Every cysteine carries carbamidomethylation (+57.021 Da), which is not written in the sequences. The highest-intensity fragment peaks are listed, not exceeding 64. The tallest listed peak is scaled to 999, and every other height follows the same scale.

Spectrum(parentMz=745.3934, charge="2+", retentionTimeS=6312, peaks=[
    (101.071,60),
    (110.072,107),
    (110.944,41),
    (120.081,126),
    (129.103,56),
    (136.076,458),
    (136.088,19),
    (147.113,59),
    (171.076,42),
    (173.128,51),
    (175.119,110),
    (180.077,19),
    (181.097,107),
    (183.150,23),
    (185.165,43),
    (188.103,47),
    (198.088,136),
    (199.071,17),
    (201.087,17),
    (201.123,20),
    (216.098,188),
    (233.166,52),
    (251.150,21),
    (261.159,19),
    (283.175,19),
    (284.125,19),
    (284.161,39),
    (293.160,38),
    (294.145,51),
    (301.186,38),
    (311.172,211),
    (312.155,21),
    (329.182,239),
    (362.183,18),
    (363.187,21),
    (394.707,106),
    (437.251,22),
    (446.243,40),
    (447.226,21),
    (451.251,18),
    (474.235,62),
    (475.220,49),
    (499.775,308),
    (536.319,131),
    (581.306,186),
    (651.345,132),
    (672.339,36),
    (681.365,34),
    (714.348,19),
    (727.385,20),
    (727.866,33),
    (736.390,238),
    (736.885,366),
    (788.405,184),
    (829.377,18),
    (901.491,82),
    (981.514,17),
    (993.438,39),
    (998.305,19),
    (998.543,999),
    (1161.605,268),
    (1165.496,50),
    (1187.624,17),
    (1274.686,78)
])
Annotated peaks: 101.071 (a1), 110.072 (Imm-H), 136.076 (Imm-Y), 173.128 (int(SI-CO)), 175.119 (y1), 188.103 (a2), 198.088 (b2-H2O), 199.071 (b2-NH3), 201.123 (int(SI)), 216.098 (b2), 251.150 (int(LH)), 301.186 (a3), 311.172 (b3-H2O), 312.155 (b3-NH3), 329.182 (b3), 394.707 (y6++), 437.251 (y3), 451.251 (y7++), 474.235 (b4-H2O), 475.220 (b4-NH3), 499.775 (y8++), 536.319 (y4), 581.306 (y9++), 651.345 (y5), 681.365 (y11++), 736.390 (precursor-H2O++), 736.885 (precursor-NH3++), 788.405 (y6), 901.491 (y7), 981.514 (y8-NH3), 998.543 (y8), 1161.605 (y9), 1274.686 (y10)
Top candidate: QSIYPLHDVYVR (very high, 99%)
PTMs: none | Chemical formula: C69H104N18O19 | Theoretical neutral mass: 1488.7725 Da | Precursor mass error: -0.2 ppm | Share of listed intensity explained: 81% | Backbone bonds with an ion: 10 of 11 | Measured neutral mass: 1488.772 Da | Cleavage: one end was not made by the enzyme | Stretches of unproven order: Y10-V11

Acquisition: Conditions of this sample: organism: Gallus gallus; fraction: high-pH fraction 7. Proteolytic enzyme: trypsin. The mass spectrometer used was Q Exactive, with HCD as the fragmentation method.